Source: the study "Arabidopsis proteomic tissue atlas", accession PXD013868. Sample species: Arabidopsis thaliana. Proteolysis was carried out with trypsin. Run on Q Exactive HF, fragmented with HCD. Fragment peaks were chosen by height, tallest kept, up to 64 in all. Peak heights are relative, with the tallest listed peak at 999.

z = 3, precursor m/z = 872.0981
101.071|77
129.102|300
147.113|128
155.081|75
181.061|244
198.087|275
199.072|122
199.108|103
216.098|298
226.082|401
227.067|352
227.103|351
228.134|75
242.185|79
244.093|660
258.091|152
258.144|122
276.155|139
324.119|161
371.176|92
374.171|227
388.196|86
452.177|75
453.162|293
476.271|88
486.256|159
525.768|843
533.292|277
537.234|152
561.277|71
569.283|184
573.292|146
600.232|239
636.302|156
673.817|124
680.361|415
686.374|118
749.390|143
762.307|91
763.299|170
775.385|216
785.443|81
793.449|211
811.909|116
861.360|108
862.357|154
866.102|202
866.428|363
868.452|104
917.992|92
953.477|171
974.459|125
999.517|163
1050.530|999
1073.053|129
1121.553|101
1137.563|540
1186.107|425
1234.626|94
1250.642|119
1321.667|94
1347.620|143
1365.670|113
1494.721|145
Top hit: QDPEFYVLKEDISPC[Carbamidomethyl]IFGSIEK 99%
Modified residues: carbamidomethylation on C15 | Molecular formula: C119H180N26O38S | Calculated monoisotopic mass: 2613.2673 Da | Error: +2.0 ppm | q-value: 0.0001 | Measured neutral mass: 2613.272 Da
Explained peaks: 147.113 is y1; 276.155 is y2; 476.271 is y4; 533.292 is y5; 680.361 is y6; 793.449 is y7; 953.477 is y8; 1050.530 is y9; 525.768 is y9^2+; 1137.563 is y10; 569.283 is y10^2+; 1250.642 is y11; 1365.670 is y12; 1494.721 is y13; 811.909 is y14^2+; 868.452 is y15^2+; 917.992 is y16^2+; 999.517 is y17^2+; 1073.053 is y18^2+; 1186.107 is y20^2+; 244.093 is b2; 129.102 is y1-H2O; 258.144 is y2-H2O; 226.082 is b2-H2O; 227.067 is b2-NH3; 324.119 is b3-NH3; 452.177 is b4-H2O; 453.162 is b4-NH3; 600.232 is b5-NH3; 762.307 is b6-H2O; 763.299 is b6-NH3; 862.357 is b7-NH3; 974.459 is b8-H2O; 1347.620 is b11-NH3; 673.817 is b11-H2O^2+; 101.071 is a1; 216.098 is a2; 866.102 is parent-H2O^3+; 866.428 is parent-NH3^3+; 199.108 is internal PE-CO; 227.103 is internal PE; 242.185 is internal LK; 258.091 is internal PC[Carbamidomethyl]; 371.176 is internal PC[Carbamidomethyl]I; 374.171 is internal PEF; 486.256 is internal LKED; 537.234 is internal PEFY; 636.302 is internal PEFYV; 749.390 is internal PEFYVL